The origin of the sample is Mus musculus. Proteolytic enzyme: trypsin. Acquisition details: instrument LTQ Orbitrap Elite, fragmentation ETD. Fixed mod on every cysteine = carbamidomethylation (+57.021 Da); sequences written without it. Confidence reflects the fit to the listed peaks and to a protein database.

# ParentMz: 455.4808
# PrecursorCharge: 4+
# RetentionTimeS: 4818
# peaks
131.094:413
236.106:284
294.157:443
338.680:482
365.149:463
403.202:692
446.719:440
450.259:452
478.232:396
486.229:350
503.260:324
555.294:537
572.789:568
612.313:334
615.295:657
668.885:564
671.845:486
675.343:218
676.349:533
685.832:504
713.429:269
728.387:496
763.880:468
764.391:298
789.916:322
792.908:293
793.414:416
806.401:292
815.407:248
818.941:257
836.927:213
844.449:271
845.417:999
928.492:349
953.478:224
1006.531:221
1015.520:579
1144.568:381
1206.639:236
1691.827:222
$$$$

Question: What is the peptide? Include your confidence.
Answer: MSEIHTVLSEEPRYK
Posterior probability: 0.99

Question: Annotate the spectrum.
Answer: 131.094 (z1 +K); 294.157 (z2 +Y); 450.259 (z3 +R); 676.349 (z5 +EP); 338.680 (z5^2); 403.202 (z6^2 +E); 446.719 (z7^2 +S); 503.260 (z8^2 +L); 671.845 (z11^2 +HTV); 728.387 (z12^2 +I); 792.908 (z13^2 +E); 236.106 (c2 +MS); 365.149 (c3 +E); 478.232 (c4 +I); 615.295 (c5 +H); 815.407 (c7 +TV); 928.492 (c8 +L); 1015.520 (c9 +S); 1144.568 (c10 +E); 572.789 (c10^2); 685.832 (c12^2 +EP); 763.880 (c13^2 +R); 845.417 (c14^2 +Y); 806.401 (z6+H); 1206.639 (z10+H); 793.414 (z13^2 M+1)

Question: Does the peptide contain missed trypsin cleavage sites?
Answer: Number missed: 1, directly after R13.